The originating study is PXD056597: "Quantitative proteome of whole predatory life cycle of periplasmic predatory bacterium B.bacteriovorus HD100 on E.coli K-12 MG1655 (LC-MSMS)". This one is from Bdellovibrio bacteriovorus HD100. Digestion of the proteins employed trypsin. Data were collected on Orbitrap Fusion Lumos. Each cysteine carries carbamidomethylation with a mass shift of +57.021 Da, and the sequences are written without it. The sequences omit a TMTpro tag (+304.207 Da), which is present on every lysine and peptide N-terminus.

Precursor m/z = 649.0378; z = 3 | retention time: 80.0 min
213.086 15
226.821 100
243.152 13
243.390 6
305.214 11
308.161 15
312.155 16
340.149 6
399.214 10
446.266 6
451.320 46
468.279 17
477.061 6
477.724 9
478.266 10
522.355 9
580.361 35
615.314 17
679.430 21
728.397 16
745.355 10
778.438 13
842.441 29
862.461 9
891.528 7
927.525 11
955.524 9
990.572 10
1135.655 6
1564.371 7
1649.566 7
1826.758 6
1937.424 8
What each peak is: 451.320 is y1 +K, 580.361 is y2 +E, 679.430 is y3 +V, 990.572 is y6 +PDV, 468.279 is b1 +Y, 615.314 is b2 +M(ox), 728.397 is b3 +L, 842.441 is b4 +N, 955.524 is b5 +L, 778.438 is b4-CH4SO, 891.528 is b5-CH4SO, 927.525 is a5, 312.155 is internal PDV, 305.214 is tag ion
Top candidate: YM(ox)LNLPDVVEK
ID confidence: 99%
Not ruled out: none in contention
Mods: oxidation on M2
Molecular formula: C76[13C]14H147N15[15N]4O25S
Monoisotopic mass: 1944.0887 Da
Precursor error: +1.5 ppm
Intensity explained: 50%
Bond coverage: 8 of 10
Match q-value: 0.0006
Protein: Chromosome partition protein Smc (smc, Q6MNS9)
Residues: 961-971
Neutral mass: 1944.092 Da
Residues the ladder does not order: P6-V8